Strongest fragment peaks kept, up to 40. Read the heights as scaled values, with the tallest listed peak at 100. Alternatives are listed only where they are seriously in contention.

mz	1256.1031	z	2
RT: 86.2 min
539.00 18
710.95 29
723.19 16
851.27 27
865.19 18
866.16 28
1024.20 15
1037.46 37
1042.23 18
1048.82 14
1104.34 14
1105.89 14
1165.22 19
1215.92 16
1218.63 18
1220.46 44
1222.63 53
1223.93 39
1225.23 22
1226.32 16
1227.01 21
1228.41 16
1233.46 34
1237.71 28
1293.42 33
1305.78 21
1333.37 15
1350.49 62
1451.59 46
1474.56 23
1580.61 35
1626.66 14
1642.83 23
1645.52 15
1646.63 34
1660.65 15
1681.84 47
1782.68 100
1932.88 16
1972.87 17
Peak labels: 539.00 (y5+); 723.19 (y7+); 851.27 (y9+); 1037.46 (y10+); 1165.22 (y11+); 1222.63 (y12+); 1293.42 (y13+); 1350.49 (y14+); 1451.59 (y15+); 1580.61 (y16+); 1681.84 (y17+); 1782.68 (y18+); 1048.82 (y21++); 1218.63 (b12+); 1474.56 (b15+); 1660.65 (b16+); 1972.87 (b20+); 1042.23 (b10-H2O+)
Possible sequences:
#1 EEGVTNVTTETGAGQWGAALSYAAK - 99%
PTMs: none
Chemical formula: C108H167N29O40
Theoretical neutral mass: 2510.1925 Da
Error: -0.3 ppm
Matched intensity: 55%
Bonds covered: 13 of 24
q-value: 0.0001
Neutral mass: 2510.192 Da
Stretches of unproven order: E1-V4, T5-V7, G17-A18, A19-L20, S21-K25

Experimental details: Digestion of the proteins employed trypsin. MS2 spectra: CID, acquired on Orbitrap Fusion Lumos. MS2 resolution: low (0.5 m/z tolerance).